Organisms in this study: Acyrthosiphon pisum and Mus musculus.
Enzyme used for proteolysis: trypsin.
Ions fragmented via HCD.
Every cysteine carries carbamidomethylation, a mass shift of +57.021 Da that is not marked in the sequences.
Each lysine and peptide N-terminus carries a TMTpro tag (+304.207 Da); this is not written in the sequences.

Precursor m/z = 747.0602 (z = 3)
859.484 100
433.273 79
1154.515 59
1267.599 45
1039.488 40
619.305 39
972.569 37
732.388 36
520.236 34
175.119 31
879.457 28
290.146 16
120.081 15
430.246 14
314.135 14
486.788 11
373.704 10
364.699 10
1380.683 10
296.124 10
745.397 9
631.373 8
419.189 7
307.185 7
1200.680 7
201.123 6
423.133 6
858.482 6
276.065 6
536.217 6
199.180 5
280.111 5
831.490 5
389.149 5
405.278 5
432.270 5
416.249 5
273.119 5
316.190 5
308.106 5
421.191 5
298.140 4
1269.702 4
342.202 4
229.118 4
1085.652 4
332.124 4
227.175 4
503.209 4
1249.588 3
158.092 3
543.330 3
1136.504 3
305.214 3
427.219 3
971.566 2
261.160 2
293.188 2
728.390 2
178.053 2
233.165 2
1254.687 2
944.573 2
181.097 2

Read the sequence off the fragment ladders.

In neutral form, the 3+ precursor at m/z 747.0602 has a mass of 2238.159 Da.

y series, read from the C-terminus, beginning at water plus a proton (19.018):
y1 175.119: +156.101 = R
y2 290.146: +115.027 = D
y3 419.189: +129.043 = E
y4 520.236: +101.047 = T
y5 619.305: +99.069 = V
y6 732.388: +113.083 = L/I
y7 879.457: +147.069 = F
y8 1039.488: +160.031 = C(+57.02)
y9 1154.515: +115.027 = D
y10 1267.599: +113.084 = L/I
y11 1380.683: +113.084 = L/I
MH+ - last y ion: 858.48 = a gap (residues unknown)

The b-ion series, read from the N-terminus, with a start of 1.007 (one proton):
b1 433.273: +432.266 = Q with the terminal +304.21
b3 631.373: +198.100 = tentatively P + T, order unknown
b5 859.484: +228.111 = tentatively D + L/I, or E + V, or M + P, order unknown
b6 972.569: +113.085 = L/I
b7 1085.652: +113.083 = L/I
b8 1200.680: +115.028 = D

These singly charged ions give only part of the sequence: Q[gap 198.100][gap 228.111]LLDCFLVTEDR. L is written for L/I.

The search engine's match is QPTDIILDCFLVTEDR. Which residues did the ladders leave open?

198.100 Da is PT, whose residues add up to 198.100.
228.111 Da is DI, whose residues add up to 228.111.
Peptide mass: 2238.153 Da (calculated).

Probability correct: 99%
Peak identities: b5 at 859.48, b1 at 433.27, y9 at 1154.52, y10 at 1267.60, y8 at 1039.49, y5 at 619.31, b6 at 972.57, y6 at 732.39, y4 at 520.24, y1 at 175.12, y7 at 879.46, y2 at 290.15, immonium F at 120.08, int(PTD) at 314.14, y11 at 1380.68, int(PTD-H2O) at 296.12, b3 at 631.37, y3 at 419.19, b8 at 1200.68, int(VT) at 201.12, int(DCF) at 423.13, int(DC) at 276.07, int(LDCF) at 536.22, int(II-CO) at 199.18, int(CF-CO) at 280.11, a5 at 831.49, int(LDC) at 389.15, a1 at 405.28, y2-NH3 at 273.12, int(CF) at 308.11, int(CFL) at 421.19, int(DII) at 342.20, int(DI) at 229.12, b7 at 1085.65, int(II) at 227.18, y4-NH3 at 503.21, y10-H2O at 1249.59, y1-NH3 at 158.09, y9-H2O at 1136.50, cleaved tag at 305.21, int(PTDI) at 427.22, int(FL) at 261.16, b4-H2O at 728.39, int(FL-CO) at 233.17, a6 at 944.57